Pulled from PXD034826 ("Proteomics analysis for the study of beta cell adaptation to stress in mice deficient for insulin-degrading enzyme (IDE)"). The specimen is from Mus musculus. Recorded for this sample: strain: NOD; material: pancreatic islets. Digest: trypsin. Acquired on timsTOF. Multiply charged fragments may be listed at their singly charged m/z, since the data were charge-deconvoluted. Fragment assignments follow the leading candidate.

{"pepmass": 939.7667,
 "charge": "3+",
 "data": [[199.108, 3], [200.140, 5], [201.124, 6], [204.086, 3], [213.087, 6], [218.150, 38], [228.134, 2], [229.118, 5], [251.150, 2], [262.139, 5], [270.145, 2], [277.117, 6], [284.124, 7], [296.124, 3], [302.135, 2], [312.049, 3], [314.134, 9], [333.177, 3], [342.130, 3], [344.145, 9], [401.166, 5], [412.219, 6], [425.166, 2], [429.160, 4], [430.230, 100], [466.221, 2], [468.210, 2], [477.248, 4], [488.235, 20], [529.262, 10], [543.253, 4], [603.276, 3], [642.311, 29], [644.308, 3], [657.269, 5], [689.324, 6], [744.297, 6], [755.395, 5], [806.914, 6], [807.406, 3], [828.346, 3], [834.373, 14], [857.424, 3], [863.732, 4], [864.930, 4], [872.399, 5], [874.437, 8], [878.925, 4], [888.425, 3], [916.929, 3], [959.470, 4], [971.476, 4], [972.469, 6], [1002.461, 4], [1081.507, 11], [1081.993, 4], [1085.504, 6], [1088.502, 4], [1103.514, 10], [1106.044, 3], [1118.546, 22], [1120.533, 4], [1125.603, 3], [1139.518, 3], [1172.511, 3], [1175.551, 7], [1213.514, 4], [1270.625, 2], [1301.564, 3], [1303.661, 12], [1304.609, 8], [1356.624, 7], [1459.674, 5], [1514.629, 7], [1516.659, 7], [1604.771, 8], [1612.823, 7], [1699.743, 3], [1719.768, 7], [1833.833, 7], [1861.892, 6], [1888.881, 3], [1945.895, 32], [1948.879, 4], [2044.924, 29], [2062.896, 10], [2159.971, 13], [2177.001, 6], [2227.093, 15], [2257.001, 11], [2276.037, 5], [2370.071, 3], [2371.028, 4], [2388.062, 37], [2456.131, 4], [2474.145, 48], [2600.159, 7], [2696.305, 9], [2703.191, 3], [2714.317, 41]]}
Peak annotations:
mz,ion
199.108,internal PT
200.140,y(2)-H2O
201.124,a(2)
213.087,internal DP
218.150,y(2)
229.118,b(2)
251.150,internal HI
284.124,internal PDA
296.124,internal DPT-H2O
314.134,internal DPT
333.177,y(3)
342.130,internal PED
344.145,b(3)
401.166,internal PTDS
412.219,y(4)-H2O
425.166,internal PDPD
429.160,internal DDPT
430.230,y(4)
477.248,internal PEHI
529.262,internal PTDSK
642.311,y(6)
657.269,b(6)
689.324,internal PEHIPD
744.297,b(7)
755.395,y(7)
828.346,internal PEDWDK[+57.0215]
863.732,y(22)^3
872.399,b(8)
874.437,y(8)-H2O
1088.502,b(18)^2
1118.546,y(10)
1213.514,b(11)
1303.661,y(11)
1514.629,b(13)
1604.771,y(13)
1699.743,b(14)
1945.895,y(16)
2062.896,b(17)
2276.037,y(19)
2370.071,b(20)-H2O
2371.028,b(20)-NH3
2388.062,b(20)
2456.131,y(21)-H2O
2474.145,y(21)
2600.159,b(22)
Best hit: IDDPTDSKPEDWDK[+57.0215]PEHIPDPDAK - strong
Modified residues: carbamidomethylation on K14
Elemental formula: C122H181N31O46
Backbone bonds with an ion: 14 of 23
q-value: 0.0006
Protein match: Calreticulin (Calr, P14211)
Location: 225-248
Observed mass: 2816.278 Da
Order not shown by the fragments: I1-D2, P4-T5, P9-D11, W12-D13, P15-H17, P19-D20, A23-K24